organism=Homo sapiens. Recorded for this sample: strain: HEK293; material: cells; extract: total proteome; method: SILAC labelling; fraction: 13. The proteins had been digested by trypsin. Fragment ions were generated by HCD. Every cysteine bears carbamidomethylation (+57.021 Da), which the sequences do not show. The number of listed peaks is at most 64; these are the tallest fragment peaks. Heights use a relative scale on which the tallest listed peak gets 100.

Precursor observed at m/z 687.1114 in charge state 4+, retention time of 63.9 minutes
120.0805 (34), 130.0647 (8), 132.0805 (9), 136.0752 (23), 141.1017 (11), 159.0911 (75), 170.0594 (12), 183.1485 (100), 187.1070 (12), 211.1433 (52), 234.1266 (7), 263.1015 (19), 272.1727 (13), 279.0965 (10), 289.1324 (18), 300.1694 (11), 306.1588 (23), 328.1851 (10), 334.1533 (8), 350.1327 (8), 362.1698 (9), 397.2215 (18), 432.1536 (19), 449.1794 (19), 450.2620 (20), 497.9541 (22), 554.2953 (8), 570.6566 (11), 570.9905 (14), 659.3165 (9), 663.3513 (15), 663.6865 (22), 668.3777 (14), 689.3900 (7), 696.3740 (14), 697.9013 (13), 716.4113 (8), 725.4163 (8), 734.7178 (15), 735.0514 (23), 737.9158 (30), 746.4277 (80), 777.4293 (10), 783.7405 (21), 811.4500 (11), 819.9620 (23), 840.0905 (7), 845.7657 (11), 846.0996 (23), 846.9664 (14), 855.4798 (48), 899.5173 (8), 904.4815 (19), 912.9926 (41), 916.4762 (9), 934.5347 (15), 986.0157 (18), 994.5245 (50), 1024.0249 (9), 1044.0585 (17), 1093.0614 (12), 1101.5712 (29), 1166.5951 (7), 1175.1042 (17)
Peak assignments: 120.0805 -> immonium F | 136.0752 -> immonium Y | 159.0911 -> immonium W | 183.1485 -> a2 | 211.1433 -> b2 | 263.1015 -> internal FD | 272.1727 -> y2 | 279.0965 -> internal YD | 300.1694 -> internal LW | 306.1588 -> internal WF-CO | 334.1533 -> internal WF | 350.1327 -> internal YDA | 362.1698 -> internal FDV | 397.2215 -> b3 | 449.1794 -> internal WFD | 450.2620 -> y7 2+ | 497.9541 -> y12 3+ | 570.6566 -> y14 3+ | 570.9905 -> y14 3+ 13C | 659.3165 -> b5 | 663.3513 -> y16 3+ | 663.6865 -> y16 3+ 13C | 689.3900 -> y11-NH3 2+ | 696.3740 -> y17 3+ | 697.9013 -> y11 2+ | 734.7178 -> y18 3+ | 735.0514 -> y18 3+ 13C | 737.9158 -> y12-NH3 2+ | 746.4277 -> y12 2+ | 783.7405 -> y19 3+ | 811.4500 -> y13-NH3 2+ | 819.9620 -> y13 2+ | 845.7657 -> y20 3+ | 846.0996 -> y20 3+ 13C | 846.9664 -> y14-NH3 2+ | 855.4798 -> y14 2+ | 899.5173 -> y7 | 904.4815 -> y15-NH3 2+ | 912.9926 -> y15 2+ | 986.0157 -> y16-NH3 2+ | 994.5245 -> y16 2+ | 1044.0585 -> y17 2+ | 1093.0614 -> y18-NH3 2+ | 1101.5712 -> y18 2+ | 1166.5951 -> y19-NH3 2+ | 1175.1042 -> y19 2+
Hits:
* PLWFDVYDAFPPLREPVFQRPR, probability 99%
Formula: C133H189N33O31
Explained intensity: 85%
Bond coverage: 12 of 21
Source protein: Small ribosomal subunit protein mS23 (MRPS23, Q9Y3D9)